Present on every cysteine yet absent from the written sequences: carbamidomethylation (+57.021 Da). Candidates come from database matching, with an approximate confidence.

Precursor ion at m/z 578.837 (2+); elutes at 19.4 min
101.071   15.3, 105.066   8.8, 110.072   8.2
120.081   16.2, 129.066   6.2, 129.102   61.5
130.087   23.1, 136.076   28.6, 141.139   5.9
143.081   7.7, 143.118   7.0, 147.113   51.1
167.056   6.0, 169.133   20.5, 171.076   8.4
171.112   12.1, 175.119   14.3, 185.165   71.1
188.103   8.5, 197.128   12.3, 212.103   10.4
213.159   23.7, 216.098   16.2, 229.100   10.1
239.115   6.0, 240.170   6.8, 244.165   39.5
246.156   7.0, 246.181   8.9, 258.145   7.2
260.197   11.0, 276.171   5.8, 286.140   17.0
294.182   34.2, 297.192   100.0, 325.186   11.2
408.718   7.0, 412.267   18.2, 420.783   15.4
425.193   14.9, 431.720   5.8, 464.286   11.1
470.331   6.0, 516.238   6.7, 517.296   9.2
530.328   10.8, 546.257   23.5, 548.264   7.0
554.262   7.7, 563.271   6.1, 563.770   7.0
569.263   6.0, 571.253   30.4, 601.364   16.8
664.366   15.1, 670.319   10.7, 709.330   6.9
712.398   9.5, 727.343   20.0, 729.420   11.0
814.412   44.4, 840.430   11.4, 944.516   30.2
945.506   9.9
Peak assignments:
185.165	a2
129.102	y1-H2O
147.113	y1
944.516	y9
213.159	b2
130.087	y1-NH3
601.364	y6
101.071	immonium Q
729.420	y7
530.328	y5
712.398	y7-NH3
246.181	y2
Leading candidate: VLSQQAANVVK
Chance of being right: 99%
Modified residues: none; Chemical formula: C50H89N15O16; Protein's organism: Salmo salar; Order taken from the database: V1-L2, S3-Q4, A7-V9

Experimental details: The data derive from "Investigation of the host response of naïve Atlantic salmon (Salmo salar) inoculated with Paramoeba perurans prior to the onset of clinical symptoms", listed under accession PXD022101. The specimen is from Salmo salar. Recorded for this sample: material: blood serum. Peptides were produced with trypsin as the protease. Note that the data were acquired on Q Exactive with HCD fragmentation.